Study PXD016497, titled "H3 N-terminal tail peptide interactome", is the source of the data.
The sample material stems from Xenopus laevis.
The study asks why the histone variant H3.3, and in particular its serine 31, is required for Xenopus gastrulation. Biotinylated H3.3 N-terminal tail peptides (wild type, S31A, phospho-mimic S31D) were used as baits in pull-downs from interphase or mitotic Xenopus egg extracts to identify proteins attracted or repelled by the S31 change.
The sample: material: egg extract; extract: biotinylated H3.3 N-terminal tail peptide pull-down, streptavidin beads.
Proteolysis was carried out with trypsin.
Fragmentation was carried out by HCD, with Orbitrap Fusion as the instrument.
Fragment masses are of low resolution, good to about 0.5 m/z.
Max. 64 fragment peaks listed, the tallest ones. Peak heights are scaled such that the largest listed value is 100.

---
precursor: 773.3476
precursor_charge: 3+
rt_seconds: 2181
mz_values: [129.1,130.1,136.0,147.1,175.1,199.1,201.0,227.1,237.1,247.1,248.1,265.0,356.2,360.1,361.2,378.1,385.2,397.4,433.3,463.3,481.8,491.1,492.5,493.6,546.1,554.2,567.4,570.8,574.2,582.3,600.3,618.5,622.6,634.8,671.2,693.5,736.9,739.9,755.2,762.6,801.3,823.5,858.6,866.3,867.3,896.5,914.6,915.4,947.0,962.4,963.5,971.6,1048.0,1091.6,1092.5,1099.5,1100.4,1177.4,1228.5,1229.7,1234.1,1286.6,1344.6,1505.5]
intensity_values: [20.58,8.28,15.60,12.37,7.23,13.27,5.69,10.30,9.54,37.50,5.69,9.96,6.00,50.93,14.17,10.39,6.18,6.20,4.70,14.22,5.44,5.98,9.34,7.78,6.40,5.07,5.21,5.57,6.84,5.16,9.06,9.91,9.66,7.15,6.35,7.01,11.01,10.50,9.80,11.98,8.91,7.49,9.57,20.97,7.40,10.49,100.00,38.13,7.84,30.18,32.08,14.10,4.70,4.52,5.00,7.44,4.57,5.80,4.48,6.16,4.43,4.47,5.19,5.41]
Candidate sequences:
1. YTLIPEEEDEHPQEDTSSAK - almost certain, 99%
Modified residues: none; Monoisotopic mass: 2317.0234 Da; Organism: Xenopus laevis; Neutral mass: 2317.021 Da; Stretches of unproven order: Y1-T2, E8-D9, Q13-T16, S17-A19
Peak labels:
y_1-H2O+: 129.1
imm. Y: 136.0
y_1+: 147.1
y_2-NH3+: 201.0
a_2+: 237.1
y_5++ or b_2-H2O+: 247.1
b_2+: 265.0
b_3-H2O+: 360.1
b_3-H2O+ isotope: 361.2
b_3+: 378.1
y_8++: 433.3
a_4+: 463.3
y_9++: 481.8
b_4+: 491.1
y_13++: 736.9
y_14++: 801.3
y_15++: 866.3
y_16++: 914.6
y_9+: 962.4
b_16++: 963.5
y_10+: 1099.5
y_10+ isotope: 1100.4
y_11+: 1228.5